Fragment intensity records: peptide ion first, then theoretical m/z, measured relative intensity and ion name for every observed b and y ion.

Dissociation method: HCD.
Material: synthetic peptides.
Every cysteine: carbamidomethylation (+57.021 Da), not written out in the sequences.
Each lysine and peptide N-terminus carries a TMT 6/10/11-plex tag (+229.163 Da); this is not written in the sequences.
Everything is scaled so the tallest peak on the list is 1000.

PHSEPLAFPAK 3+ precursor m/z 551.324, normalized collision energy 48
232.645=280 (b2 2+)
272.686=150 (y3 2+)
276.161=270 (b3 2+)
327.223=50 (b1)
340.682=210 (b4 2+)
376.276=1000 (y1)
381.739=30 (y5 2+)
389.208=500 (b5 2+)
447.313=810 (y2)
464.282=700 (b2)
544.366=670 (y3)
551.314=280 (b3)
680.357=500 (b4)
691.434=70 (y4)
777.409=70 (b5)
890.493=60 (b6)

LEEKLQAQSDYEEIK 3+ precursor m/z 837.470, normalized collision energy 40
343.254=300 (b1)
376.276=1000 (y1)
472.297=360 (b2)
479.802=300 (b4 2+)
489.360=540 (y2)
536.344=280 (b5 2+)
600.374=770 (b6 2+)
601.339=340 (b3)
618.402=420 (y3)
635.892=240 (b7 2+)
699.922=310 (b8 2+)
743.438=70 (b9 2+)
747.445=240 (y4)
800.951=610 (b10 2+)
882.483=150 (b11 2+)
910.508=420 (y5)
947.004=180 (b12 2+)
955.535=40 (y12 2+)
958.597=190 (b4)
1011.525=150 (b13 2+)
1025.535=130 (y6)
1071.681=130 (b5)
1084.578=50 (y14 2+)
1112.567=280 (y7)
1199.740=140 (b6)
1240.626=140 (y8)
1270.777=60 (b7)
1311.663=120 (y9)
1439.722=40 (y10)
1600.895=50 (b10)

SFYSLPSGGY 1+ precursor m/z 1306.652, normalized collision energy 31
317.202=90 (b1)
383.156=20 (y4)
464.271=200 (b2)
480.209=150 (y5)
593.293=40 (y6)
627.334=350 (b3)
714.366=1000 (b4)
827.450=470 (b5)
924.503=20 (b6)
1011.535=30 (b7)
1068.556=20 (b8)
1125.578=20 (b9)

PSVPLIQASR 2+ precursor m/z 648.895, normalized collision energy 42
175.119=1000 (y1)
262.151=80 (y2)
327.223=10 (b1)
333.188=90 (y3)
414.255=560 (b2)
461.247=70 (y4)
513.323=650 (b3)
574.331=60 (y5)
610.376=80 (b4)
687.415=20 (y6)
723.460=340 (b5)
784.468=300 (y7)
836.544=80 (b6)
883.536=50 (y8)
970.568=40 (y9)

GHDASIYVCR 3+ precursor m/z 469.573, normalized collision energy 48
175.119=510 (y1)
212.629=1000 (b2 2+)
270.142=940 (b3 2+)
287.192=420 (b1)
299.144=60 (y4 2+)
305.661=100 (b4 2+)
335.150=100 (y2)
424.251=530 (b2)
434.218=190 (y3)
539.278=460 (b3)
597.281=360 (y4)
610.315=100 (b4)
697.347=50 (b5)
797.397=60 (y6)

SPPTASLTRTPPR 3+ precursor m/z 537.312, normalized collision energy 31
175.119=340 (y1)
185.116=20 (y3 2+)
272.172=30 (y2)
313.690=20 (y5 2+)
317.202=420 (b1)
364.214=30 (y6 2+)
369.224=250 (y3)
414.255=30 (b2)
420.756=20 (y7 2+)
464.272=20 (y8 2+)
470.272=210 (y4)
499.791=20 (y9 2+)
550.315=20 (y10 2+)
570.832=180 (b9 2+)
598.841=100 (y11 2+)
612.355=160 (b4)
621.356=240 (b10 2+)
647.367=960 (y12 2+)
683.393=160 (b5)
718.409=220 (b12 2+)
727.421=1000 (y6)
770.425=210 (b6)
883.509=60 (b7)
984.556=20 (b8)

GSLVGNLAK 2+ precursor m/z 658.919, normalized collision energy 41
287.192=280 (b1)
374.224=1000 (b2)
376.276=560 (y1)
447.313=390 (y2)
487.308=940 (b3)
560.397=170 (y3)
586.376=470 (b4)
643.398=320 (b5)
674.440=130 (y4)
731.461=430 (y5)
757.441=730 (b6)
830.530=160 (y6)
870.525=210 (b7)
941.562=90 (b8)
943.614=30 (y7)

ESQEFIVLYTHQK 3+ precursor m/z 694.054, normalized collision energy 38
321.200=600 (y3 2+)
359.213=120 (b1)
371.724=230 (y4 2+)
376.276=750 (y1)
446.245=70 (b2)
453.256=130 (y5 2+)
504.334=1000 (y2)
509.798=80 (y6 2+)
559.332=40 (y7 2+)
574.303=150 (b3)
641.393=480 (y3)
703.346=750 (b4)
742.441=360 (y4)
850.414=770 (b5)
852.943=10 (b12 2+)
861.475=20 (y12 2+)
905.504=230 (y5)
963.498=530 (b6)
1018.588=130 (y6)
1062.567=320 (b7)
1117.657=60 (y7)
1175.651=110 (b8)
1230.741=20 (y8)
1338.714=20 (b9)

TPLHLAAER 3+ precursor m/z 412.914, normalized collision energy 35
175.119=270 (y1)
304.162=20 (y2)
331.218=420 (b1)
339.710=300 (b4 2+)
348.693=120 (y6 2+)
375.199=130 (y3)
396.252=50 (b5 2+)
428.271=30 (b2)
431.771=30 (b6 2+)
446.236=660 (y4)
453.761=20 (y8 2+)
541.355=1000 (b3)
559.320=550 (y5)
678.414=40 (b4)
696.379=70 (y6)